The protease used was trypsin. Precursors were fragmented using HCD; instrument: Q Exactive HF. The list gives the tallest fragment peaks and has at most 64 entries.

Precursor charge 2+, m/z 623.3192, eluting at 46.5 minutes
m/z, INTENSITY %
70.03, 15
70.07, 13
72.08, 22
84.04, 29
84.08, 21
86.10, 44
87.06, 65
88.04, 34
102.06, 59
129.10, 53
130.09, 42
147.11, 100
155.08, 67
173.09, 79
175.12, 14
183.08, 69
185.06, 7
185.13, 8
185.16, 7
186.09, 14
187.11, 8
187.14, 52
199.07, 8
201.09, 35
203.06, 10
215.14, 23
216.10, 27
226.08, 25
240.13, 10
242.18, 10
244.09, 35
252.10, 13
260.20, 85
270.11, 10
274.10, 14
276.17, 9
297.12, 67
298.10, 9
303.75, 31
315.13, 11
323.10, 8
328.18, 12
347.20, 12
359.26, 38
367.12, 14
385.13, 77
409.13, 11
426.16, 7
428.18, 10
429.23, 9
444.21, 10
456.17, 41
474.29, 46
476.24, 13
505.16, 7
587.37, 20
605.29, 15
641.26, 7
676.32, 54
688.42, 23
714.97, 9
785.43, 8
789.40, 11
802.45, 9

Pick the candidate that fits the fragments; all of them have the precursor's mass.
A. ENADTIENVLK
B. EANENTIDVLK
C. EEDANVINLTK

Answer B: EANENTIDVLK.

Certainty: 99%
Ion assignments:
V immonium	72.08
E-18 immonium	84.04
K-17 immonium	84.08
L/I immonium	86.10
N immonium	87.06
D immonium	88.04
a1	102.06
y1-18	129.10
y1-17	130.09
y1	147.11
a2	173.09
b2-18	183.08
internal-AN	186.09
internal-TI-28	187.14
b2	201.09
internal-TI	215.14
internal-NT	216.10
internal-NE-18	226.08
y2-18	242.18
internal-NE	244.09
y2	260.20
b3-18	297.12
b3-17	298.10
b3	315.13
internal-IDV	328.18
y3	359.26
b4-18	426.16
internal-TIDV	429.23
internal-NTID	444.21
y4	474.29
y5	587.37
y6	688.42